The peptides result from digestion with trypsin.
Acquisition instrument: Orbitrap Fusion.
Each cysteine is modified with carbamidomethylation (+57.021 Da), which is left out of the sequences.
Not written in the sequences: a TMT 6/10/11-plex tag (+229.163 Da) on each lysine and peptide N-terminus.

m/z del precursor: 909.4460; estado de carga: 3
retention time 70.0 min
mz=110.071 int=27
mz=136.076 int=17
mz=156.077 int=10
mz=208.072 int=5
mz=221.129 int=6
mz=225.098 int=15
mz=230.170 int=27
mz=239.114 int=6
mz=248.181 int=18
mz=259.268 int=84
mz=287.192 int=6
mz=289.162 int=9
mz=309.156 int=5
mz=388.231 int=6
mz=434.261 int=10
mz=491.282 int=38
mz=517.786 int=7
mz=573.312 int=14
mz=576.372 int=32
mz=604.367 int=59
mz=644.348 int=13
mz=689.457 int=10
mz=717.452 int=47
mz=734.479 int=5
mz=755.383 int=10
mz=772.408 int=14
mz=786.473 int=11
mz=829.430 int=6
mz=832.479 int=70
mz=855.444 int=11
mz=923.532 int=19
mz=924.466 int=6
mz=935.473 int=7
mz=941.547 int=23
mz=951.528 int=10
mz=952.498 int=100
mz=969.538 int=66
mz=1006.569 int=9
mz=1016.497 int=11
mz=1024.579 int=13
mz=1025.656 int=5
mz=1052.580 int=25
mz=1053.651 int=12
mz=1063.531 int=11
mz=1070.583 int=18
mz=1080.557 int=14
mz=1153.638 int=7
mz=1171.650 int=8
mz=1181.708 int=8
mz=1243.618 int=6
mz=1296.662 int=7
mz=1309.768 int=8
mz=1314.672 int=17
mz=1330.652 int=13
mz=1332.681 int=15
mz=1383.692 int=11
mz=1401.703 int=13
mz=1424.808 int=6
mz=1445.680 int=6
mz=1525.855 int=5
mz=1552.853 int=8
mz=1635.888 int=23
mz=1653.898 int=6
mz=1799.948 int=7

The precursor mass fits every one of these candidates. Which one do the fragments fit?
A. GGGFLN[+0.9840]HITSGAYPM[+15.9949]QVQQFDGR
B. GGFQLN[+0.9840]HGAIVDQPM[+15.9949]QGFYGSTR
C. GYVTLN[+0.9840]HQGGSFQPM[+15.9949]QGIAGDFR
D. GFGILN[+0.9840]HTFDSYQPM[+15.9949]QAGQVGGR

D (GFGILN[+0.9840]HTFDSYQPM[+15.9949]QAGQVGGR).

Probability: 0.98
Identified fragments: 289.162 = y3 +GGR, 388.231 = y4 +V, 573.312 = y6 +GQ, 644.348 = y7 +A, 772.408 = y8 +Q, 1016.497 = y10 +PM[+15.9949], 287.192 = b1 +G, 434.261 = b2 +F, 491.282 = b3 +G, 604.367 = b4 +I, 717.452 = b5 +L, 832.479 = b6 +N[+0.9840], 969.538 = b7 +H, 1070.583 = b8 +T, 1332.681 = b10 +FD, 755.383 = y8-NH3, 855.444 = y9-CH4SO, 952.498 = y10-CH4SO, 1080.557 = y11-CH4SO, 1243.618 = y12-CH4SO, 1330.652 = y13-CH4SO, 1445.680 = y14-CH4SO, 951.528 = b7-H2O, 1052.580 = b8-H2O, 1314.672 = b10-H2O, 1401.703 = b11-H2O, 576.372 = a4, 689.457 = a5, 941.547 = a7, 239.114 = int. HT, 110.071 = imm H, 136.076 = imm Y, 230.170 = whole tag